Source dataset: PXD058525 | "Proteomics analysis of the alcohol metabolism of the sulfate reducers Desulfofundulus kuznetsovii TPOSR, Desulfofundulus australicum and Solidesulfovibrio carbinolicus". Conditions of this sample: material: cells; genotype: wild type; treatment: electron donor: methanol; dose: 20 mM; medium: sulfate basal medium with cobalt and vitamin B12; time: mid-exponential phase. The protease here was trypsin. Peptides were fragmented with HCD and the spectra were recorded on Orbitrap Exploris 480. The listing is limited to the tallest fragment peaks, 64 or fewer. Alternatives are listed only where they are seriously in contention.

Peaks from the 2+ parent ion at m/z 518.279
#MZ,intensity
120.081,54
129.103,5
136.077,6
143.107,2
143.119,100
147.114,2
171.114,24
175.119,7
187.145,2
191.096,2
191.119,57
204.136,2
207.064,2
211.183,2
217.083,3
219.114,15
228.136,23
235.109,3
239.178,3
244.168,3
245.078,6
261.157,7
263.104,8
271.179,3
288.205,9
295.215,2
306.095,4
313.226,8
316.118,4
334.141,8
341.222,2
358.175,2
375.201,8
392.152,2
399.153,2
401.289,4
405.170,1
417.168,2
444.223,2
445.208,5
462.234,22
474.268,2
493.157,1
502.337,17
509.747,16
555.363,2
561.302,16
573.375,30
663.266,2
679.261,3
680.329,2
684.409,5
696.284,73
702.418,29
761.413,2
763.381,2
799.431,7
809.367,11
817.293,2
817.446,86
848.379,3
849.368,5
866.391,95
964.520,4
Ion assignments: 175.119 is y1 +R, 288.205 is y2 +L, 401.289 is y3 +I, 502.337 is y4 +T, 573.375 is y5 +A, 702.418 is y6 +E, 817.446 is y7 +D, 964.520 is y8 +F, 219.114 is b2 +AF, 334.141 is b3 +D, 271.179 is y2-NH3, 555.363 is y5-H2O, 684.409 is y6-H2O, 799.431 is y7-H2O, 191.119 is a2, 217.083 is int. DE-CO, 235.109 is int. FD-CO, 245.078 is int. DE, 263.104 is int. FD, 316.118 is int. DEA, 120.081 is imm F
Likeliest peptide: AFDEATILR
Probability: 99%
Modified residues: none
Elemental formula: C46H74N12O15
Calculated mass: 1034.5397 Da
Explained intensity: 43%
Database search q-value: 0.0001
Residues the ladder does not order: none